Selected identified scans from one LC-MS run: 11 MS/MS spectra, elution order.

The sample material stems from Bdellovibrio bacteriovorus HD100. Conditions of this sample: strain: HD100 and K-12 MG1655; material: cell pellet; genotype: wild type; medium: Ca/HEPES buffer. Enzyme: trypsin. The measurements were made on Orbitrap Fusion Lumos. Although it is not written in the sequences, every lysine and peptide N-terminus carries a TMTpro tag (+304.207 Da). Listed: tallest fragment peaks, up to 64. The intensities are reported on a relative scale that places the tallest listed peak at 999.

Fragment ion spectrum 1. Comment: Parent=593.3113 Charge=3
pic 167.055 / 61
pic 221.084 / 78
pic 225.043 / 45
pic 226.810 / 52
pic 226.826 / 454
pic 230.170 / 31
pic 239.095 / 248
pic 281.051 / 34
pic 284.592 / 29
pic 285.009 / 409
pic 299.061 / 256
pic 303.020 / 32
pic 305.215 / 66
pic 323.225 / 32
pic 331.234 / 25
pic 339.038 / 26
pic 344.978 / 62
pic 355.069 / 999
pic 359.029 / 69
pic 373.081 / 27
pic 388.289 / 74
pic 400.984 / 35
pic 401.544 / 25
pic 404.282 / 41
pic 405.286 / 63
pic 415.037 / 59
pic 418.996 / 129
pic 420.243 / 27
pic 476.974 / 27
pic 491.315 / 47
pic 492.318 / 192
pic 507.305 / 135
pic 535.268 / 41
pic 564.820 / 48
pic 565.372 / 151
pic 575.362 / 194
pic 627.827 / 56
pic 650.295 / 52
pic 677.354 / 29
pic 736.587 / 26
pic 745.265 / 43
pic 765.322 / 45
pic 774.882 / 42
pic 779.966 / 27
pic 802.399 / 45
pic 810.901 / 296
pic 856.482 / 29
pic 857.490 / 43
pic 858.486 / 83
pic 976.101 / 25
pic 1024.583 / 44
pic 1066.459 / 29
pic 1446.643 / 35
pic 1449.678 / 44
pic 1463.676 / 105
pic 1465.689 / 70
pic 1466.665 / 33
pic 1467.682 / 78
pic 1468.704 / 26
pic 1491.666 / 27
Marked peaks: 507.305: y6²⁺; 564.820: y7²⁺; 420.243: b1; 535.268: b2; 650.295: b3; 765.322: b4; 627.827: b6²⁺; 677.354: b7²⁺; 305.215: cleaved tag
Peptide matches:
  DDDDGKVYSR (probable)
Mods: only the fixed ones | Intensity explained: 9% | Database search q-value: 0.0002 | Species: Bdellovibrio bacteriovorus | Stretches of unproven order: G5-K6, Y8-R10

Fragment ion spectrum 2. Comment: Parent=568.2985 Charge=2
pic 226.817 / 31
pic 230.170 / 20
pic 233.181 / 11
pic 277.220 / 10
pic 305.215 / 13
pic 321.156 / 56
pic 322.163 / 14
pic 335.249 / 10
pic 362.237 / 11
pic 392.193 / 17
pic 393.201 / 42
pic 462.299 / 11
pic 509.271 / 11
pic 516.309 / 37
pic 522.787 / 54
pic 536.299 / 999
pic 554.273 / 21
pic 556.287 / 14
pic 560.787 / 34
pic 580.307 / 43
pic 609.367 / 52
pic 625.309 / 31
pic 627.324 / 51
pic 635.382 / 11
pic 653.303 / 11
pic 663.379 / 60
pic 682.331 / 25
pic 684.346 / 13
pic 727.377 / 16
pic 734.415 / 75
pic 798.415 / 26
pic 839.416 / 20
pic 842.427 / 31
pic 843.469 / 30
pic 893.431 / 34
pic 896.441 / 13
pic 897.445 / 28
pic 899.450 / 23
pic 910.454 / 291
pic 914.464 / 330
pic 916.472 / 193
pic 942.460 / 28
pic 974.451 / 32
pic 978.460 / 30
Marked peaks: 556.287: y4; 627.324: y5; 362.237: b1; 509.271: b2; 580.307: b3; 727.377: b4; 798.415: b5; 321.156: y2-NH3; 392.193: y3-NH3; 516.309: b3-CH4SO; 663.379: b4-CH4SO; 734.415: b5-CH4SO; 536.299: parent-CH4SO²⁺; 305.215: cleaved tag
Peptide matches:
  GM(ox)AFAYR (probable)
Mods: oxidation on M2 | Intensity explained: 49% | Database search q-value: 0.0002 | Species: Bdellovibrio bacteriovorus | Stretches of unproven order: Y6-R7

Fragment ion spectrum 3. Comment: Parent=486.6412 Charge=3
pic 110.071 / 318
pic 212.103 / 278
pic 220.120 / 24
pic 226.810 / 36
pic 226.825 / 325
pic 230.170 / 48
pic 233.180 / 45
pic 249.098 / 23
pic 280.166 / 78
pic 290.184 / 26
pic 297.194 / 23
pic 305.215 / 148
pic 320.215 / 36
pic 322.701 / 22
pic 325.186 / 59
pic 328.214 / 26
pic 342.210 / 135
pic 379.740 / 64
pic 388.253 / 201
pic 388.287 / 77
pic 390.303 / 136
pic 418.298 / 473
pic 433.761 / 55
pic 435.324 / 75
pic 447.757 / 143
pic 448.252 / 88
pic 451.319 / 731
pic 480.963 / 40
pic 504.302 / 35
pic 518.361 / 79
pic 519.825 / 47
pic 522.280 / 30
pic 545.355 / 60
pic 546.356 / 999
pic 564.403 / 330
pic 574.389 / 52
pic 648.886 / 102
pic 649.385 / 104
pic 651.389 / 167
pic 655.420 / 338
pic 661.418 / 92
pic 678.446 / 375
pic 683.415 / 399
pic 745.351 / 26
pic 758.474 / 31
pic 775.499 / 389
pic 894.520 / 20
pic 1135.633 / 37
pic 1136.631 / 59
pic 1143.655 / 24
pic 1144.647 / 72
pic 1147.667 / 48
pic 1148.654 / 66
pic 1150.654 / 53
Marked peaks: 451.319: y1; 564.403: y2; 678.446: y3; 775.499: y4; 388.253: y4²⁺; 418.298: b1; 546.356: b2; 683.415: b3; 342.210: b3²⁺; 447.757: b5²⁺; 504.302: b6²⁺; 661.418: y3-NH3; 758.474: y4-NH3; 379.740: y4-NH3²⁺; 390.303: a1; 518.361: a2; 655.420: a3; 480.963: parent-NH3³⁺; 212.103: int. PN; 325.186: int. PNI; 110.071: imm H; 305.215: cleaved tag
Peptide matches:
  IQHPNIK (confident)
Mods: only the fixed ones | Intensity explained: 75% | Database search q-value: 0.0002 | Species: Bdellovibrio bacteriovorus | Stretches of unproven order: none

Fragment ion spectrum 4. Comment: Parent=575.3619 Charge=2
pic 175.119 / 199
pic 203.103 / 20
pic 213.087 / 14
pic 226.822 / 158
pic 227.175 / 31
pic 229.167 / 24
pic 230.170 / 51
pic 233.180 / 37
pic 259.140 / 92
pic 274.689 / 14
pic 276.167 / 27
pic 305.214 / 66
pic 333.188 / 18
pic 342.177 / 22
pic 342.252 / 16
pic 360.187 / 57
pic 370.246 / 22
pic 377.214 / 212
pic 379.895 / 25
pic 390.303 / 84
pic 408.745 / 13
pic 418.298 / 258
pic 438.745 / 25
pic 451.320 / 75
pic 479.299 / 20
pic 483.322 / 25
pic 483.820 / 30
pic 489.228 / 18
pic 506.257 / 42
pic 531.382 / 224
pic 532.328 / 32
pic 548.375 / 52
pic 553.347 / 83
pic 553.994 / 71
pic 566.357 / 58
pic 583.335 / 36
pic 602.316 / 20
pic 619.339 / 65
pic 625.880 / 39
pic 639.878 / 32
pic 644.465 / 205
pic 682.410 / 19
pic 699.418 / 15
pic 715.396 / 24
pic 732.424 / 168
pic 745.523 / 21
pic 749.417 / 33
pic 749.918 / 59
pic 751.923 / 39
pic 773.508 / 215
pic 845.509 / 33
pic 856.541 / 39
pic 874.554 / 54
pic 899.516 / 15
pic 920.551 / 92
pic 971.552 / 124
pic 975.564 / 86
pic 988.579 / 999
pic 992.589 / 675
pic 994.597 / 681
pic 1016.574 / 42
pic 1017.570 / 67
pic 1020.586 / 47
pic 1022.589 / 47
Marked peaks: 175.119: y1; 276.167: y2; 377.214: y3; 506.257: y4; 619.339: y5; 732.424: y6; 418.298: b1; 531.382: b2; 644.465: b3; 773.508: b4; 874.554: b5; 259.140: y2-NH3; 360.187: y3-NH3; 489.228: y4-NH3; 602.316: y5-NH3; 715.396: y6-NH3; 856.541: b5-H2O; 390.303: a1; 566.357: parent-H2O²⁺; 305.214: cleaved tag
Peptide matches:
  IILETTR (confident)
Mods: only the fixed ones | Intensity explained: 34% | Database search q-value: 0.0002 | Species: Bdellovibrio bacteriovorus | Stretches of unproven order: none

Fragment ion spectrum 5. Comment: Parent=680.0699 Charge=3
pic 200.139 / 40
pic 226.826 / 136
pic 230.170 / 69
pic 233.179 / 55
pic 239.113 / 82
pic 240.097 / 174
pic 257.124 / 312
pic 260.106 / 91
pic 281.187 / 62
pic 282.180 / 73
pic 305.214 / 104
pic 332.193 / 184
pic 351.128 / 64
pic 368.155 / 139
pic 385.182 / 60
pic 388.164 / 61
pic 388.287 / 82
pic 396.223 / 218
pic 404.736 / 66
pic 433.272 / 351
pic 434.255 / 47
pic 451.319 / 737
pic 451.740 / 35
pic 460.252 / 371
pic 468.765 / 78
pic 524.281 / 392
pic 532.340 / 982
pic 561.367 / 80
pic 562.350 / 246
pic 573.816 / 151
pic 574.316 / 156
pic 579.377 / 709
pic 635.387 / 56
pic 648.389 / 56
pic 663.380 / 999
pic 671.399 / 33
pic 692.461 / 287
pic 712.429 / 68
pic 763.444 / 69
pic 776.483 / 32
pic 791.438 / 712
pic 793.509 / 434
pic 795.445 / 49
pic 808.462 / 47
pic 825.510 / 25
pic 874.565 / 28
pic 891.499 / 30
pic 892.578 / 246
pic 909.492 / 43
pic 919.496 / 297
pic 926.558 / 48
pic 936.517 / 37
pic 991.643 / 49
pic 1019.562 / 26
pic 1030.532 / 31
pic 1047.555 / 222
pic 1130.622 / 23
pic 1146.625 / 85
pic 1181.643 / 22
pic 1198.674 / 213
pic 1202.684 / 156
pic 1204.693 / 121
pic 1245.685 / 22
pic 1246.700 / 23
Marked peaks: 451.319: y1; 579.377: y2; 692.461: y3; 793.509: y4; 892.578: y5; 991.643: y6; 433.272: b1; 532.340: b2; 663.380: b3; 791.438: b4; 919.496: b5; 1047.555: b6; 1146.625: b7; 1245.685: b8; 561.367: y2-H2O; 562.350: y2-NH3; 776.483: y4-NH3; 874.565: y5-H2O; 1030.532: b6-NH3; 635.387: a3; 763.444: a4; 891.499: a5; 1019.562: a6; 257.124: int. QQ; 260.106: int. MQ; 385.182: int. QQQ; 388.164: int. MQQ; 305.214: cleaved tag
Peptide matches:
  QVMQQQVVTLQK (confident)
Mods: only the fixed ones | Intensity explained: 67% | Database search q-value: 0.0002 | Species: Bdellovibrio bacteriovorus | Stretches of unproven order: none

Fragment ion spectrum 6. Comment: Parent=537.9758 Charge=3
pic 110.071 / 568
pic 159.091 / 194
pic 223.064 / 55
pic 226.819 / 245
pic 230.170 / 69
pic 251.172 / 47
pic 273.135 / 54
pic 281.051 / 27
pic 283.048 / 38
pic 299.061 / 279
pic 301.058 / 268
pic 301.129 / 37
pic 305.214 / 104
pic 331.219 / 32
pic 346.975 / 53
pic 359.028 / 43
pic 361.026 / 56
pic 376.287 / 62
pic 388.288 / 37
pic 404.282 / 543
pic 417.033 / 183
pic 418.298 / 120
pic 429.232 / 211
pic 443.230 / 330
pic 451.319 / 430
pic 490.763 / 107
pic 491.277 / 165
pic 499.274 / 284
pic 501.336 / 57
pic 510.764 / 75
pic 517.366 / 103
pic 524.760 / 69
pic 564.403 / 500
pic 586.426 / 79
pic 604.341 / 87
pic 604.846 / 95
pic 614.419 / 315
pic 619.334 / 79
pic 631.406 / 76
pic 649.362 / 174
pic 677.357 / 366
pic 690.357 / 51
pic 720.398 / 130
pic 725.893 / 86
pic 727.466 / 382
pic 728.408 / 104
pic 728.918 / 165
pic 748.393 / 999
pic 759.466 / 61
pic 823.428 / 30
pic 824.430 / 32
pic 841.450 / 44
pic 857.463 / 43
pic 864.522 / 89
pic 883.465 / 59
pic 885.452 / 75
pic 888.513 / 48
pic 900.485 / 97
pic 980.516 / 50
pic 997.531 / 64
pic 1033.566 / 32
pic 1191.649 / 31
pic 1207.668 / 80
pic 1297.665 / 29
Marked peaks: 451.319: y1; 564.403: y2; 727.466: y3; 864.522: y4; 491.277: b2; 677.357: b3; 748.393: b4; 885.452: b5; 443.230: b5²⁺; 524.760: b6²⁺; 649.362: a3; 720.398: a4; 857.463: a5; 273.135: int. HY-CO; 301.129: int. HY; 110.071: imm H; 159.091: imm W; 305.214: cleaved tag
Peptide matches:
  EGWAHYLK (confident)
Mods: only the fixed ones | Intensity explained: 50% | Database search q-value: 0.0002 | Species: Bdellovibrio bacteriovorus | Stretches of unproven order: E1-G2

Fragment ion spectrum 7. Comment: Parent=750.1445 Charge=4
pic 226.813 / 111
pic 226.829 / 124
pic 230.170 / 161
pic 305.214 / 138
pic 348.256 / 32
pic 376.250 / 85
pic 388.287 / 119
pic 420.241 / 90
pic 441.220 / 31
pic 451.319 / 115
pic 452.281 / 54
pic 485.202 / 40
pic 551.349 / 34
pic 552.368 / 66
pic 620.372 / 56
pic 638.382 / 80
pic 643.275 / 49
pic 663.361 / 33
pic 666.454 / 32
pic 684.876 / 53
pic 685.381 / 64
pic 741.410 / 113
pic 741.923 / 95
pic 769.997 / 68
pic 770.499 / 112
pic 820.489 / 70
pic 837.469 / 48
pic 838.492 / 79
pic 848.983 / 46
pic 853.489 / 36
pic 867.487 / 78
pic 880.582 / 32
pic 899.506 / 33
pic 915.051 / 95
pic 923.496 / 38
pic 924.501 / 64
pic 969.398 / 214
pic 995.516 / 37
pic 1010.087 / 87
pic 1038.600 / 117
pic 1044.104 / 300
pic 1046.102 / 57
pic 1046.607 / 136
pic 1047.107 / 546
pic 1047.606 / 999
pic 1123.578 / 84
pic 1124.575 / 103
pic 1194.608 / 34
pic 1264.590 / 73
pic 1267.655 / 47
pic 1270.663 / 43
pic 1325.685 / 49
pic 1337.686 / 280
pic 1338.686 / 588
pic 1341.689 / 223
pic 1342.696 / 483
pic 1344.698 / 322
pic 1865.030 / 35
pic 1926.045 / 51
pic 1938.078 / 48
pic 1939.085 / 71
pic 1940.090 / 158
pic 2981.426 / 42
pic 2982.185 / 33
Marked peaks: 441.220: y3; 643.275: y5; 969.398: y8; 485.202: y8²⁺; 1264.590: y11; 452.281: b1; 551.349: b2; 638.382: b3; 838.492: b5; 867.487: b10²⁺; 620.372: b3-H2O; 820.489: b5-H2O; 1270.663: b18-NH3²⁺; 305.214: cleaved tag
Peptide matches:
  FVSLSYGDQKPVVPNDSDEHR (probable)
Mods: only the fixed ones | Intensity explained: 13% | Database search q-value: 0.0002 | Species: Bdellovibrio bacteriovorus | Stretches of unproven order: L4-S5, Y6-K10, P11-V13, P14-D16, S17-D18, E19-R21

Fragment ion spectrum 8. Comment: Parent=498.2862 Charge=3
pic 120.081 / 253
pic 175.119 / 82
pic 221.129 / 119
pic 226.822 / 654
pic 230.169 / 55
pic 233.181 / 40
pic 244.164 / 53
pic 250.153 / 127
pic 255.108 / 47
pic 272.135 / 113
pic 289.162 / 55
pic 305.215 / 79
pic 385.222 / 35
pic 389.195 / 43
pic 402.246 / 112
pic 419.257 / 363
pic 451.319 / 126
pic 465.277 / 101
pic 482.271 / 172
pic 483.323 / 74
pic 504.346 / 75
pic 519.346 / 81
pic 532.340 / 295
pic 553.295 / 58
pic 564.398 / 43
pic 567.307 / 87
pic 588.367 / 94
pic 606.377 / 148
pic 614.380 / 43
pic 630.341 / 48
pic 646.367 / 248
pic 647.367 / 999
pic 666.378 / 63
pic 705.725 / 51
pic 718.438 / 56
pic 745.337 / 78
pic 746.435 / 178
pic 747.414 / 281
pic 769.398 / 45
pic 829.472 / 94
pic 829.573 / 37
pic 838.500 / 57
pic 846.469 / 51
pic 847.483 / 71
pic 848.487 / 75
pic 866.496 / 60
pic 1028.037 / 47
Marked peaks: 175.119: y1; 289.162: y2; 402.246: y3; 250.153: y4²⁺; 646.367: y5; 747.414: y6; 419.257: b1; 532.340: b2; 647.367: b3; 746.435: b4; 847.483: b5; 272.135: y2-NH3; 385.222: y3-NH3; 482.271: y4-NH3; 630.341: b3-NH3; 829.472: b5-H2O; 504.346: a2; 718.438: a4; 120.081: imm F; 305.215: cleaved tag; 848.487: b5 iso1
Peptide matches:
  NLDVTFPLNR (confident)
Mods: only the fixed ones | Intensity explained: 62% | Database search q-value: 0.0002 | Species: Bdellovibrio bacteriovorus | Stretches of unproven order: none

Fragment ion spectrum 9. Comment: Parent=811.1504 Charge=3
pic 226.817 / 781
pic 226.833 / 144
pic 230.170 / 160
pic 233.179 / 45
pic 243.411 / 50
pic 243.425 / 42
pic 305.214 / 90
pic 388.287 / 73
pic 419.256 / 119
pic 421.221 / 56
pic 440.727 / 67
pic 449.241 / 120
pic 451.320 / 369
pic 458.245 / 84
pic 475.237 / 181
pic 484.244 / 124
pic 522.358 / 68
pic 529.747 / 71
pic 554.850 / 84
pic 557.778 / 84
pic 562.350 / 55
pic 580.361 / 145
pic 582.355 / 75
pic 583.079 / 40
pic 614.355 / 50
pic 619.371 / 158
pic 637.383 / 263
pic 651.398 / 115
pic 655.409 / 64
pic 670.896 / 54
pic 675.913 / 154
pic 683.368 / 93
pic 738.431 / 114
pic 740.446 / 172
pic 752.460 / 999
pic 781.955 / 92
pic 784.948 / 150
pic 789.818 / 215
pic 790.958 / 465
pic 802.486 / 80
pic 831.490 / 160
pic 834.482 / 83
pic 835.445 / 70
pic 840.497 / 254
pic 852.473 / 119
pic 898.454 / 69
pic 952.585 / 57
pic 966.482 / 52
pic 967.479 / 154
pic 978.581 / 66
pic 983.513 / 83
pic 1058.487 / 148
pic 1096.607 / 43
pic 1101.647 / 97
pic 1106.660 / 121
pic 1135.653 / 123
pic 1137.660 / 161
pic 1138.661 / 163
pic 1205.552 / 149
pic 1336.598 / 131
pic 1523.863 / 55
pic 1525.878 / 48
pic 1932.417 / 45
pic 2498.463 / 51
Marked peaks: 451.320: y1; 655.409: y3; 752.460: y4; 952.585: y6; 419.256: b1; 554.850: b5²⁺; 619.371: b6²⁺; 675.913: b7²⁺; 790.958: b9²⁺; 840.497: b10²⁺; 781.955: b9-H2O²⁺; 831.490: b10-H2O²⁺; 305.214: cleaved tag
Peptide matches:
  NSGLKELETVPGFK (confident)
Mods: only the fixed ones | Intensity explained: 35% | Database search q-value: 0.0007 | Species: Bdellovibrio bacteriovorus | Stretches of unproven order: S2-K5, G12-F13

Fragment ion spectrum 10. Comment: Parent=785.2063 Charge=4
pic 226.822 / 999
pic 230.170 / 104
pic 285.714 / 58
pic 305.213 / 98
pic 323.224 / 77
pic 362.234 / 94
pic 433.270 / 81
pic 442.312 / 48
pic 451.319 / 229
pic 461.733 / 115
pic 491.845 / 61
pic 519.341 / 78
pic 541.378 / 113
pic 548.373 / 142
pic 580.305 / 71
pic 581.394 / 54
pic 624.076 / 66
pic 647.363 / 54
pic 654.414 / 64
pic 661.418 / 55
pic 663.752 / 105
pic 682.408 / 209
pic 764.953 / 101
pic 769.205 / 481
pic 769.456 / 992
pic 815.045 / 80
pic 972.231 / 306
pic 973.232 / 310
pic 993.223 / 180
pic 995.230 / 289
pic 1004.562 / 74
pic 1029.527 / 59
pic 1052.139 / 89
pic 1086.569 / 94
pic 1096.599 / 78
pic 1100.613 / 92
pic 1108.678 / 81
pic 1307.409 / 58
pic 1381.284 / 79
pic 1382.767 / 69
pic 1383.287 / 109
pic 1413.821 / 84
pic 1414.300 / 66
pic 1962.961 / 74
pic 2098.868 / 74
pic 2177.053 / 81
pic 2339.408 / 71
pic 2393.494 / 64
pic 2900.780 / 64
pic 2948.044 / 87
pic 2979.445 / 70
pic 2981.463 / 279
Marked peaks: 451.319: y1; 442.312: y2²⁺; 491.845: y3²⁺; 541.378: y4²⁺; 815.045: y6²⁺; 581.394: y7³⁺; 1052.139: y10²⁺; 1108.678: y11²⁺; 362.234: b1; 433.270: b2; 580.305: b3; 1086.569: b8-CH4SO; 769.205: parent-CH4SO⁴⁺; 305.213: cleaved tag; 769.456: parent-CH4SO⁴⁺ iso1
Peptide matches:
  GAM(ox)ENVIDMDLKDVVKK (probable)
Mods: oxidation on M3 | Intensity explained: 35% | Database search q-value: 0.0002 | Species: Bdellovibrio bacteriovorus | Stretches of unproven order: E4-V6, D8-D10, K12-D13

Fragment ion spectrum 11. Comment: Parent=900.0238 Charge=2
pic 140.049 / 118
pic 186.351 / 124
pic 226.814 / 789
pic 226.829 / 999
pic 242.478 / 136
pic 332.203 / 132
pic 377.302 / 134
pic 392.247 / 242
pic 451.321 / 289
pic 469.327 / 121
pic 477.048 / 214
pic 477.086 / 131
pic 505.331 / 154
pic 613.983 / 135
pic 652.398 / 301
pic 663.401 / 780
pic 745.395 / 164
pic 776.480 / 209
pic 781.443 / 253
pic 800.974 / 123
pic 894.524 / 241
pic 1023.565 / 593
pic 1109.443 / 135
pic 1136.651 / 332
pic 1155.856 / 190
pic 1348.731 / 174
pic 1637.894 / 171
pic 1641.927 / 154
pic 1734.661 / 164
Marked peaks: 451.321: y1; 663.401: y3; 776.480: y4; 392.247: b1; 505.331: b2; 652.398: b3; 781.443: b4; 894.524: b5; 1023.565: b6; 1136.651: b7; 1348.731: b9
Peptide matches:
  SIFELELPDK (confident)
Mods: only the fixed ones | Intensity explained: 46% | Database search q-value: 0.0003 | Species: Bdellovibrio bacteriovorus | Stretches of unproven order: P8-D9